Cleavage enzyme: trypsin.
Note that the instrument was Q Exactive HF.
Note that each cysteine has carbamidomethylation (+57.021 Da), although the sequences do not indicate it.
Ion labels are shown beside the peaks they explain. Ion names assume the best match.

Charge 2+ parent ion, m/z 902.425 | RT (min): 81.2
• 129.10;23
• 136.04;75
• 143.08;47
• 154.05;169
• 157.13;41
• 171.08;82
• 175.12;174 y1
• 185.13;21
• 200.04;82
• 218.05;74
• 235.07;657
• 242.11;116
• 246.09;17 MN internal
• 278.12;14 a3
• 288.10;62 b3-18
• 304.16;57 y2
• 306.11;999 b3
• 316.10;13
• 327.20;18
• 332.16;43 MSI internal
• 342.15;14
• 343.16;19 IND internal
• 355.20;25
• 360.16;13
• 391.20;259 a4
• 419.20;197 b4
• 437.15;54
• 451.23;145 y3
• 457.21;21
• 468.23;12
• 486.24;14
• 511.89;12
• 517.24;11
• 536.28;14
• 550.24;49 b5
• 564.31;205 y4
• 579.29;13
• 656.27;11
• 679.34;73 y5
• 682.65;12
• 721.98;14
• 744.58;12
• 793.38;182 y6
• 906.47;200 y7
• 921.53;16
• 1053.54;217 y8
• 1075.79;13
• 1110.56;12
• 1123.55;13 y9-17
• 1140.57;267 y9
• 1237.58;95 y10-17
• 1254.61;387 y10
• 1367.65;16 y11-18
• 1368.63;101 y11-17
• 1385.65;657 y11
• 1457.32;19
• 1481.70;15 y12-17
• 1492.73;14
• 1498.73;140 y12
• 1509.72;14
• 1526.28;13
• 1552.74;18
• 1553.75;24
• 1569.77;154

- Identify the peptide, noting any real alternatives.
  #1 SMSIMNSFINDIFER (99%)

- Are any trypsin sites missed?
  No site was missed.